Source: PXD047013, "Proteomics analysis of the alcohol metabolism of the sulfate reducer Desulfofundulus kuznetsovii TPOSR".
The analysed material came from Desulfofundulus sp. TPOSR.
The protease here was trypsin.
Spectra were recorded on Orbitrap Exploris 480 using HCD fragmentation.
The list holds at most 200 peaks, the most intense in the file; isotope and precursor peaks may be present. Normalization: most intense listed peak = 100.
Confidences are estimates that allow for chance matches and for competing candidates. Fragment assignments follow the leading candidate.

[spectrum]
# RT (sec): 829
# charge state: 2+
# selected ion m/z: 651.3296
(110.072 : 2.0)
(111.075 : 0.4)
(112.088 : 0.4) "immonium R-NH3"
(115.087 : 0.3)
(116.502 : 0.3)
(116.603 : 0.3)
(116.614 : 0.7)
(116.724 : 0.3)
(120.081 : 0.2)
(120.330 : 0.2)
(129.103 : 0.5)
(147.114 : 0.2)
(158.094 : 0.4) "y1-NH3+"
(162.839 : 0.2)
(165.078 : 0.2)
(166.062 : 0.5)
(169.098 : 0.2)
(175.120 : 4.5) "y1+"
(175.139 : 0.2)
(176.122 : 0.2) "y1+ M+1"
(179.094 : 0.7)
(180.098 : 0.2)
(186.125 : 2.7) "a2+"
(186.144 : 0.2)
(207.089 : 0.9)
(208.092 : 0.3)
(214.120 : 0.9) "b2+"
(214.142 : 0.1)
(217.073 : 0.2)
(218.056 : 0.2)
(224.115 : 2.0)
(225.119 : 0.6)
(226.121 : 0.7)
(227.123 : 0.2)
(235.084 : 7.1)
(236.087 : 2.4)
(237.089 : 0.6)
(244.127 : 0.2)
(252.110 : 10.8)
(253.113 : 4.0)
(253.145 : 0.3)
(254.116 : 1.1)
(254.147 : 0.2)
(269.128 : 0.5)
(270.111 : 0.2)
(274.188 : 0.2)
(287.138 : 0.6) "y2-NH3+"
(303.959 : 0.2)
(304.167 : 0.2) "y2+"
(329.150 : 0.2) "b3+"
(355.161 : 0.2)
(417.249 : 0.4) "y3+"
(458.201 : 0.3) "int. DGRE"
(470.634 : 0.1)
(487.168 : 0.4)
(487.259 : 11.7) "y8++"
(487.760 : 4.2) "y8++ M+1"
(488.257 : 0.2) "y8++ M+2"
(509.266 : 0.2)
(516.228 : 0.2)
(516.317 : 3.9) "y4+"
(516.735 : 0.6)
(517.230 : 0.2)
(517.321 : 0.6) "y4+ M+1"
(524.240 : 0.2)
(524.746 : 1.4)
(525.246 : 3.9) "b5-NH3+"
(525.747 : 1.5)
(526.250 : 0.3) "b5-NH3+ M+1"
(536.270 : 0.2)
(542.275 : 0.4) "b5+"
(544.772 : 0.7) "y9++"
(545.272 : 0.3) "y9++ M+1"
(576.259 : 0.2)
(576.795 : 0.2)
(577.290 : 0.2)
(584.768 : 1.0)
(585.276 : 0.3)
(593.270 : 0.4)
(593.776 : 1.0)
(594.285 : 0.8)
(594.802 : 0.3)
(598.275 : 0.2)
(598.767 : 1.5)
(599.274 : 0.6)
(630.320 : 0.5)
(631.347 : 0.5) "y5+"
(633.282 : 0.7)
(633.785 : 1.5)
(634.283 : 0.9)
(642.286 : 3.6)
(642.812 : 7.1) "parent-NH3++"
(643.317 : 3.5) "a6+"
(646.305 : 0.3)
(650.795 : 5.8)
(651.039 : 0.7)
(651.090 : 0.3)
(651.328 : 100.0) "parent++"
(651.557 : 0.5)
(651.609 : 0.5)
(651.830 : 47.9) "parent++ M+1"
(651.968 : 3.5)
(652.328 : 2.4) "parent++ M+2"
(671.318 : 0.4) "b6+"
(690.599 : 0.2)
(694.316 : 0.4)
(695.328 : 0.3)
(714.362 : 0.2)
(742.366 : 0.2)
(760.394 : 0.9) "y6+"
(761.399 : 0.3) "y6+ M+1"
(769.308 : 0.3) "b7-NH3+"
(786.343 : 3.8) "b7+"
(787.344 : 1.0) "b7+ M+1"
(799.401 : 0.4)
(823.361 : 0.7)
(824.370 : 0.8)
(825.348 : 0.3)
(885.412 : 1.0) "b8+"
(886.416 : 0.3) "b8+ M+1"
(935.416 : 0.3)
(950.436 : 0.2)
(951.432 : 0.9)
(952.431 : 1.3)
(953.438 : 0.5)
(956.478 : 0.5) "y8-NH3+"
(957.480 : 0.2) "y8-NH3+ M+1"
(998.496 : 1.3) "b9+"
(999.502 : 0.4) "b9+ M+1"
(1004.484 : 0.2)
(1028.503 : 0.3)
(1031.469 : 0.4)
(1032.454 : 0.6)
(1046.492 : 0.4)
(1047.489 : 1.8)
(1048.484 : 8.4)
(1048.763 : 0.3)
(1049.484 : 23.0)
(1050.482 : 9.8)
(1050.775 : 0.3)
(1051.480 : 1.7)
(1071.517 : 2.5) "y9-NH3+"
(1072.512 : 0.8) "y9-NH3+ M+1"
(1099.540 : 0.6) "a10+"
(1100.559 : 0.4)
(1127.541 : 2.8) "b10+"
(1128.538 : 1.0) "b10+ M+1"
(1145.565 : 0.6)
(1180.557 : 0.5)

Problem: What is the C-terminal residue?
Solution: R, arginine.

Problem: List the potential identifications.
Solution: NVDGREDVLER
Estimated confidence: confident, 99%
Also possible: nothing close

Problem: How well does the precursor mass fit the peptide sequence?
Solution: Theory gives m/z 651.3258; the error is then +5.8 ppm.

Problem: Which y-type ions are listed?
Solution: y1, y2, y3, y4, y5, y6, y8 and y9.

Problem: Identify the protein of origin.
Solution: SEC-C motif-containing protein (SAMN02745219_03519, A0A1M6MT38, Desulfofundulus thermosubterraneus), residues 283 to 293.